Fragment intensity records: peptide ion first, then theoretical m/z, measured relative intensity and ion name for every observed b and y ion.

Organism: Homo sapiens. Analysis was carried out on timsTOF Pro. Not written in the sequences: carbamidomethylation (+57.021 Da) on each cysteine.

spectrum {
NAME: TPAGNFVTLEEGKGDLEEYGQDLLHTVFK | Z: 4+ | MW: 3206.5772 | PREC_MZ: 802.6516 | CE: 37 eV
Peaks
- 1449.737 | 71 <y12>
- 1441.216 | 31 <y25++>
- 1401.701 | 102 <b14>
- 1344.679 | 76 <b13>
- 1320.695 | 139 <y11>
- 1310.661 | 79 <y23++>
- 1289.121 | 31 <b24++>
- 1261.126 | 374 <y22++>
- 1232.579 | 82 <b23++>
- 1216.584 | 65 <b12>
- 1210.603 | 79 <y21++>
- 1176.037 | 379 <b22++>
- 1159.563 | 125 <b11>
- 1157.631 | 393 <y10>
- 1154.061 | 430 <y20++>
- 1118.524 | 76 <b21++>
- 1100.610 | 175 <y9>
- 1089.539 | 164 <y19++>
- 1054.495 | 201 <b20++>
- 1030.520 | 306 <b10>
- 1025.984 | 99 <b19++>
- 1025.018 | 198 <y18++>
- 996.507 | 357 <y17++>
- 972.551 | 665 <y8>
- 944.452 | 744 <b18++>
- 932.460 | 337 <y16++>
- 903.949 | 108 <y15++>
- 901.478 | 277 <b9>
- 879.931 | 538 <b17++>
- 857.524 | 399 <y7>
- 846.436 | 255 <y14++>
- 815.410 | 266 <b16++>
- 789.894 | 266 <y13++>
- 788.394 | 546 <b8>
- 758.868 | 430 <b15++>
- 744.440 | 999 <y6>
- 725.372 | 190 <y12++>
- 701.354 | 266 <b14++>
- 687.346 | 592 <b7>
- 672.843 | 71 <b13++>
- 660.851 | 351 <y11++>
- 631.356 | 917 <y5>
- 588.278 | 436 <b6>
- 579.319 | 523 <y10++>
- 550.809 | 325 <y9++>
- 494.297 | 801 <y4>
- 486.779 | 226 <y8++>
- 441.209 | 498 <b5>
- 429.266 | 393 <y7++>
- 393.250 | 433 <y3>
- 372.724 | 413 <y6++>
- 327.166 | 178 <b4>
- 316.182 | 159 <y5++>
- 294.181 | 840 <y2>
- 270.145 | 125 <b3>
- 199.108 | 175 <b2>
}

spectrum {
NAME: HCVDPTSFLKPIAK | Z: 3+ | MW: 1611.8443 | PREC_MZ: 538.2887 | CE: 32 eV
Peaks
- 1185.572 | 206 <b10>
- 1057.477 | 71 <b9>
- 944.393 | 187 <b8>
- 903.566 | 64 <y8>
- 816.534 | 412 <y7>
- 797.325 | 412 <b7>
- 733.877 | 303 <b13++>
- 710.293 | 354 <b6>
- 698.358 | 226 <b12++>
- 669.466 | 516 <y6>
- 609.245 | 129 <b5>
- 556.382 | 400 <y5>
- 551.337 | 374 <y10++>
- 512.192 | 999 <b4>
- 452.287 | 393 <y8++>
- 428.287 | 619 <y4>
- 408.771 | 625 <y7++>
- 399.166 | 535 <b7++>
- 397.165 | 387 <b3>
- 331.234 | 393 <y3>
- 298.097 | 632 <b2>
}

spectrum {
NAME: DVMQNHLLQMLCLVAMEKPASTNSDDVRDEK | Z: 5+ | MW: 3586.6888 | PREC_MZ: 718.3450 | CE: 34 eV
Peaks
- 1433.650 | 104 <y13>
- 1265.560 | 358 <y11>
- 1255.090 | 283 <y22++>
- 1210.571 | 377 <b10>
- 1189.570 | 311 <y21++>
- 1178.528 | 659 <y10>
- 1133.028 | 415 <y20++>
- 1079.530 | 122 <b9>
- 1078.030 | 613 <b18++>
- 1077.481 | 537 <y9>
- 1053.013 | 94 <y19++>
- 996.471 | 368 <y18++>
- 963.438 | 330 <y8>
- 951.472 | 207 <b8>
- 946.936 | 631 <y17++>
- 911.418 | 829 <y16++>
- 883.941 | 236 <b15++>
- 876.406 | 368 <y7>
- 845.898 | 405 <y15++>
- 838.388 | 443 <b7>
- 781.376 | 942 <y14++>
- 761.379 | 368 <y6>
- 725.304 | 650 <b6>
- 717.329 | 735 <y13++>
- 668.802 | 405 <y12++>
- 662.331 | 839 <b11++>
- 646.352 | 698 <y5>
- 605.789 | 104 <b10++>
- 589.768 | 565 <y10++>
- 588.245 | 122 <b5>
- 540.269 | 434 <b9++>
- 539.244 | 490 <y9++>
- 482.223 | 462 <y8++>
- 476.239 | 405 <b8++>
- 474.202 | 94 <b4>
- 438.707 | 264 <y7++>
- 419.697 | 292 <b7++>
- 363.155 | 999 <b6++>
- 323.680 | 613 <y5++>
- 276.155 | 905 <y2>
}

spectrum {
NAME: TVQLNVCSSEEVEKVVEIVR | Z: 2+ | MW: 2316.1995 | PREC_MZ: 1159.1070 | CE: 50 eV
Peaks
- 1070.657 | 796 <y9>
- 971.588 | 203 <y8>
- 902.440 | 931 <b8>
- 842.546 | 203 <y7>
- 815.408 | 220 <b7>
- 655.377 | 508 <b6>
- 615.382 | 762 <y5>
- 556.309 | 999 <b5>
- 442.266 | 745 <b4>
- 387.271 | 169 <y3>
- 329.182 | 762 <b3>
- 274.187 | 999 <y2>
}

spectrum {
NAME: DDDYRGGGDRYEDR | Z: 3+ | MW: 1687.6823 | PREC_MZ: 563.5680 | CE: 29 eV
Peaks
- 951.344 | 92 <b9>
- 757.793 | 462 <b13++>
- 582.252 | 287 <y4>
- 554.226 | 721 <b10++>
- 512.726 | 527 <y9++>
- 419.188 | 500 <y3>
- 369.680 | 999 <y5++>
- 231.061 | 361 <b2>
}

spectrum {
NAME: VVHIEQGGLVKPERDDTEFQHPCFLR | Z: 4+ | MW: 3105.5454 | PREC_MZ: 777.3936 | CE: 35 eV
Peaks
- 1334.631 | 108 <y10>
- 1201.089 | 215 <y20++>
- 1139.577 | 264 <b20++>
- 886.968 | 431 <b16++>
- 763.410 | 264 <b7>
- 706.388 | 245 <b6>
- 692.355 | 235 <y5>
- 578.330 | 362 <b5>
- 552.774 | 441 <y8++>
- 449.287 | 421 <b4>
- 415.211 | 421 <y6++>
- 336.203 | 999 <b3>
}

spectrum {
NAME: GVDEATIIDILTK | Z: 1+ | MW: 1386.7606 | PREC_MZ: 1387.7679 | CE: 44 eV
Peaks
- 1241.662 | 853 <b12>
- 1116.651 | 208 <y10>
- 1027.531 | 999 <b10>
- 815.524 | 479 <y7>
- 799.420 | 770 <b8>
- 702.440 | 208 <y6>
- 686.336 | 853 <b7>
- 589.356 | 645 <y5>
- 474.329 | 770 <y4>
}

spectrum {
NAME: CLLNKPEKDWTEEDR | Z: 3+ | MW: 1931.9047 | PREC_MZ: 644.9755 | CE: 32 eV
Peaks
- 1304.575 | 365 <y10>
- 950.385 | 73 <y7>
- 835.358 | 73 <y6>
- 773.860 | 583 <y12++>
- 716.839 | 759 <y11++>
- 693.348 | 503 <b11++>
- 652.791 | 321 <y10++>
- 649.279 | 255 <y5>
- 548.231 | 219 <y4>
- 325.143 | 999 <y5++>
- 274.122 | 357 <b2>
}

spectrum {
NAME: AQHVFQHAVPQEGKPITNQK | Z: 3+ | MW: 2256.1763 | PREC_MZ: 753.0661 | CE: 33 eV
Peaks
- 1239.669 | 240 <y11>
- 1142.616 | 190 <y10>
- 1056.043 | 212 <b19++>
- 1029.548 | 117 <y18++>
- 1018.522 | 162 <b9>
- 1014.558 | 112 <y9>
- 992.013 | 123 <b18++>
- 961.018 | 262 <y17++>
- 919.453 | 67 <b8>
- 911.484 | 290 <y16++>
- 885.515 | 117 <y8>
- 884.468 | 134 <b16++>
- 848.416 | 61 <b7>
- 828.494 | 218 <y7>
- 779.400 | 290 <b14++>
- 773.920 | 474 <y14++>
- 715.352 | 268 <b13++>
- 711.357 | 145 <b6>
- 705.391 | 391 <y13++>
- 700.399 | 190 <y6>
- 686.841 | 329 <b12++>
- 669.872 | 223 <y12++>
- 622.320 | 296 <b11++>
- 620.338 | 999 <y11++>
- 603.346 | 268 <y5>
- 583.299 | 458 <b5>
- 571.812 | 156 <y10++>
- 509.764 | 558 <b9++>
- 507.783 | 285 <y9++>
- 490.262 | 61 <y4>
- 460.230 | 670 <b8++>
- 443.261 | 128 <y8++>
- 436.230 | 764 <b4>
- 424.712 | 435 <b7++>
- 337.162 | 419 <b3>
- 275.171 | 346 <y2>
}

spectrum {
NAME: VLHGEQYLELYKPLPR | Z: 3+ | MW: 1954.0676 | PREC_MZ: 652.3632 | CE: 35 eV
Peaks
- 1473.774 | 30 <b12>
- 1291.741 | 52 <y10>
- 1182.615 | 49 <b10>
- 1128.678 | 69 <y9>
- 1069.531 | 167 <b9>
- 1015.594 | 221 <y8>
- 940.489 | 86 <b8>
- 928.507 | 62 <y15++>
- 886.551 | 71 <y7>
- 871.965 | 239 <y14++>
- 827.405 | 261 <b7>
- 803.435 | 239 <y13++>
- 785.917 | 150 <b13++>
- 774.925 | 157 <y12++>
- 773.467 | 389 <y6>
- 710.403 | 155 <y11++>
- 664.341 | 130 <b6>
- 646.374 | 170 <y10++>
- 610.404 | 317 <y5>
- 591.811 | 138 <b10++>
- 564.842 | 212 <y9++>
- 536.283 | 93 <b5>
- 535.269 | 59 <b9++>
- 508.300 | 157 <y8++>
- 482.309 | 999 <y4>
- 470.748 | 54 <b8++>
- 387.237 | 148 <y6++>
- 385.256 | 113 <y3>
- 350.219 | 278 <b3>
- 305.705 | 140 <y5++>
- 272.172 | 165 <y2>
- 241.658 | 256 <y4++>
}

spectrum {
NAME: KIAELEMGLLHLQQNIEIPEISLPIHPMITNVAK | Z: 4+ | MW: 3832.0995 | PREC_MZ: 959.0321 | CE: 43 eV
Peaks
- 1307.220 | 361 <b23++>
- 1299.720 | 380 <y23++>
- 1250.678 | 228 <b22++>
- 1243.178 | 209 <y22++>
- 1220.682 | 257 <y11>
- 1207.162 | 438 <b21++>
- 1179.149 | 285 <y21++>
- 1150.620 | 428 <b20++>
- 1115.119 | 476 <y20++>
- 1098.623 | 400 <b10>
- 1058.098 | 771 <y19++>
- 1037.572 | 999 <b18++>
- 1010.545 | 105 <y9>
- 1001.556 | 361 <y18++>
- 985.539 | 361 <b9>
- 981.030 | 476 <b17++>
- 916.509 | 371 <b16++>
- 880.492 | 619 <y16++>
- 873.486 | 276 <y8>
- 872.455 | 105 <b8>
- 859.967 | 209 <b15++>
- 831.966 | 438 <y15++>
- 815.433 | 352 <b7>
- 802.945 | 438 <b14++>
- 776.433 | 400 <y7>
- 767.445 | 799 <y14++>
- 738.916 | 476 <b13++>
- 684.393 | 209 <b6>
- 674.886 | 514 <b12++>
- 667.387 | 580 <y12++>
- 645.393 | 552 <y6>
- 618.344 | 428 <b11++>
- 610.845 | 380 <y11++>
- 555.350 | 105 <b5>
- 532.309 | 219 <y5>
- 505.776 | 561 <y9++>
- 442.266 | 704 <b4>
- 408.220 | 552 <b7++>
- 317.218 | 457 <y3>
- 218.150 | 647 <y2>
}

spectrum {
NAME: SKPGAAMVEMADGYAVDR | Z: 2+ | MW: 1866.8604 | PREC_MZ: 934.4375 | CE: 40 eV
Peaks
- 1652.741 | 84 <y16>
- 1498.667 | 215 <y14>
- 1427.629 | 60 <y13>
- 1356.592 | 72 <y12>
- 1225.552 | 245 <y11>
- 1188.539 | 155 <b12>
- 1126.483 | 413 <y10>
- 1073.512 | 132 <b11>
- 1002.475 | 150 <b10>
- 997.441 | 395 <y9>
- 871.434 | 329 <b9>
- 866.400 | 407 <y8>
- 795.363 | 66 <y7>
- 742.392 | 305 <b8>
- 680.336 | 999 <y6>
- 643.323 | 371 <b7>
- 623.315 | 155 <y5>
- 512.283 | 323 <b6>
- 460.251 | 281 <y4>
- 441.246 | 371 <b5>
- 389.214 | 479 <y3>
- 370.208 | 401 <b4>
- 290.146 | 425 <y2>
- 216.134 | 275 <b2>
}